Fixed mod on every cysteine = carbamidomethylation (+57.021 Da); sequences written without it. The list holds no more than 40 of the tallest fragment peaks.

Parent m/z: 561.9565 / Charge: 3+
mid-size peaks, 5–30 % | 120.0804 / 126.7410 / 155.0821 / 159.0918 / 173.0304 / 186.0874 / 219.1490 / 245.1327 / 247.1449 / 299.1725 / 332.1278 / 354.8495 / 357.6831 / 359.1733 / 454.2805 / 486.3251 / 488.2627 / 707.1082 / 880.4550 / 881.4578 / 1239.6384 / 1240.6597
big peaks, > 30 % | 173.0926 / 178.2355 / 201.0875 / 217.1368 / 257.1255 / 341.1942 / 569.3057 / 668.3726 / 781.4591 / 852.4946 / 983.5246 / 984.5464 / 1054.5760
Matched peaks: 173.09 = a2 | 186.09 = internal-NA | 201.09 = b2 | 217.14 = internal-ML-CO | 245.13 = internal-ML | 257.13 = internal-NAA | 299.17 = internal-LNA | 332.13 = b3 | 341.19 = y3 | 359.17 = internal-MLN | 454.28 = y4 | 569.31 = y5 | 668.37 = y6 | 781.46 = y7 | 852.49 = y8 | 1054.58 = y10
Best match: AEMLNAAMAIVDLHGK - 0.99
Chemical formula: C72H122N20O22S2
Error: -0.4 ppm
Matched intensity: 67%
Cleavages seen: 9 of 15
Order not shown by the fragments: A1-E2, L4-A6, A7-M8, H14-K16

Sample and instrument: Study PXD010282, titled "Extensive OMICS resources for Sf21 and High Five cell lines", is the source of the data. The study covers Spodoptera frugiperda and Trichoplusia ni. Conditions of this sample: strain: High Five; material: cells; extract: tryptic peptides, high pH reversed-phase prefractionated; method: MaxQuant Andromeda peak list, HCD FTMS. Enzyme: trypsin. Where isotope peaks gave a fragment's charge, it was converted to its singly charged m/z.